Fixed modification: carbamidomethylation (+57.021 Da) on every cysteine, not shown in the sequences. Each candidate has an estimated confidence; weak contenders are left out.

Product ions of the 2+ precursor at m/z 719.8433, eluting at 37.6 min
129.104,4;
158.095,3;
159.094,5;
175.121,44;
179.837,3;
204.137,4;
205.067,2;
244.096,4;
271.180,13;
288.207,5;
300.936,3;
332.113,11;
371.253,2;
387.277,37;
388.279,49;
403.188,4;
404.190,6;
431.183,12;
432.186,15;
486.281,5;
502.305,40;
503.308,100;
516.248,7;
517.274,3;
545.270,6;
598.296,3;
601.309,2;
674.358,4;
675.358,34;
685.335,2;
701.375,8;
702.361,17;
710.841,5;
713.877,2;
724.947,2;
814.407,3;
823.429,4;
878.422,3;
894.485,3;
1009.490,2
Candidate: ENWDATFKQDGK (90%)
Modifications: none; Theoretical neutral mass: 1437.6525 Da; Error: +13.6 ppm; Cleavages seen: 5 of 11; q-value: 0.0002; Order not shown by the fragments: E1-N2, T6-D10, G11-K12
Peak labels:
129.104,4 "y1-18";
158.095,3 "unassigned";
159.094,5 "imm W";
175.121,44 "unassigned";
179.837,3 "unassigned";
204.137,4 "y2";
205.067,2 "unassigned";
244.096,4 "b2";
271.180,13 "unassigned";
288.207,5 "unassigned";
300.936,3 "unassigned";
332.113,11 "unassigned";
371.253,2 "unassigned";
387.277,37 "unassigned";
388.279,49 "unassigned";
403.188,4 "unassigned";
404.190,6 "unassigned";
431.183,12 "unassigned";
432.186,15 "unassigned";
486.281,5 "unassigned";
502.305,40 "unassigned";
503.308,100 "unassigned";
516.248,7 "unassigned";
517.274,3 "unassigned";
545.270,6 "unassigned";
598.296,3 "y10(2+)";
601.309,2 "unassigned";
674.358,4 "unassigned";
675.358,34 "unassigned";
685.335,2 "unassigned";
701.375,8 "unassigned";
702.361,17 "unassigned";
710.841,5 "prec-18(2+)";
713.877,2 "unassigned";
724.947,2 "unassigned";
814.407,3 "unassigned";
823.429,4 "y7";
878.422,3 "unassigned";
894.485,3 "y8";
1009.490,2 "y9"

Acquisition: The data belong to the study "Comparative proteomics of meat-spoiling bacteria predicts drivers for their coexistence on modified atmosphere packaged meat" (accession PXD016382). Sample details: material: bacterial cells; medium: meat simulation medium; time: exponential growth phase. Protease: trypsin. Fragmentation: HCD; instrument: Q Exactive HF-X.